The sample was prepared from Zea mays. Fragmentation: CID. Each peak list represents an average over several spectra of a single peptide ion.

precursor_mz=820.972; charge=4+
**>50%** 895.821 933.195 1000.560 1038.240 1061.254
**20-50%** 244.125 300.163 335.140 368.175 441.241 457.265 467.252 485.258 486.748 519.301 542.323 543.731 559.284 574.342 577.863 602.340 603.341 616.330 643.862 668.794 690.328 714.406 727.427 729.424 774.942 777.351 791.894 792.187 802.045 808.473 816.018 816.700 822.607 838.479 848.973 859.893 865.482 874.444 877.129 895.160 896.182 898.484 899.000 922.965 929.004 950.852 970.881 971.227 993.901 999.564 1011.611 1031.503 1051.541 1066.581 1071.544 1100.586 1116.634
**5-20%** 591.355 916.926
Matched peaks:
  441.241 y3
  457.265 a5
  467.252 b5-H2O
  485.258 b5
  591.355 b12++
  816.700 p-NH3++++
  838.479 b25+++
  865.482 y7
  895.160 y25+++
  929.004 b19-H2O++
  999.564 y28+++
  1061.254 y30+++
ID: VANSILSGVLKVTGFVTSTVLNSKPAQKFFK
Conf.: fairly high
Calculated mass: 3279.8595 Da
Bond coverage: 8 of 30